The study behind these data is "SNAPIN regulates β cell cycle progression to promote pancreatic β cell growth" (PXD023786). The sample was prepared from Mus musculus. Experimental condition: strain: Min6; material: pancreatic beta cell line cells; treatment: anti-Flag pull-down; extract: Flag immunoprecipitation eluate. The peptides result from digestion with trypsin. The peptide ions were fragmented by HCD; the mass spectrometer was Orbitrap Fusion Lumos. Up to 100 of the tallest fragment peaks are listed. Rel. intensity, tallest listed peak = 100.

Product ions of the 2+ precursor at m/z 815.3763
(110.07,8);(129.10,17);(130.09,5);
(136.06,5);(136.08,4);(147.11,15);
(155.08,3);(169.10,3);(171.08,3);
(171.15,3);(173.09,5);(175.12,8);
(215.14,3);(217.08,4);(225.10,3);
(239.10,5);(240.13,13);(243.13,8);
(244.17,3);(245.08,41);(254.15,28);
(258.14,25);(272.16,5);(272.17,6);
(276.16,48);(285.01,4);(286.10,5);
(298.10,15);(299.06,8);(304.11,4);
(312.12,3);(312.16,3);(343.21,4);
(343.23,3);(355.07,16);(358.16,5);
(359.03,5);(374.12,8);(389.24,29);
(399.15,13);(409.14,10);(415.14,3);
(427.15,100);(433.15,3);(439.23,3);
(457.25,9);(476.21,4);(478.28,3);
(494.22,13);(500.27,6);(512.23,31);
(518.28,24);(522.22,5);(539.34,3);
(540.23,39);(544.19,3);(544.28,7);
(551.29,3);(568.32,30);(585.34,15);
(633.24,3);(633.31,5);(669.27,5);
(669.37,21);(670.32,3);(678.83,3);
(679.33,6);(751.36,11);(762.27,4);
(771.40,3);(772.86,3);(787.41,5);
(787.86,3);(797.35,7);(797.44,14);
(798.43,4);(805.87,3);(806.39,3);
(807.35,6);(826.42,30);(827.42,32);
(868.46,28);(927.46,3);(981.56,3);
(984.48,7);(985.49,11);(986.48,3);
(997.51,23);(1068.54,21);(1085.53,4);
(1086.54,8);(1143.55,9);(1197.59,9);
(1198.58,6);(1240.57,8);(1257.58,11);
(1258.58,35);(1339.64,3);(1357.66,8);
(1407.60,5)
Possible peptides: {"STDEEAEAQTPQAPR": "very likely, 90%"}
Mods: none | Error: +6.3 ppm | Share of listed intensity explained: 17% | Bonds covered: 10 of 14 | Protein match: REST corepressor 3 (Rcor3, A0A0A6YXM5) | Location: 431-445 | Precursor neutral mass: 1628.738 Da | Residues the ladder does not order: S1-D3, A8-Q9, P11-Q12
Annotation: b2-H2O 171.08, y1 175.12, y2 272.17, b3-H2O 286.10, b3 304.11, y3 343.21, b4-H2O 415.14, b4 433.15, b5-H2O 544.19, y5-NH3 551.29, y5 568.32, b6 633.24, y6 669.37, b7 762.27, y8 868.46, y9 997.51, y10 1068.54, y11 1197.59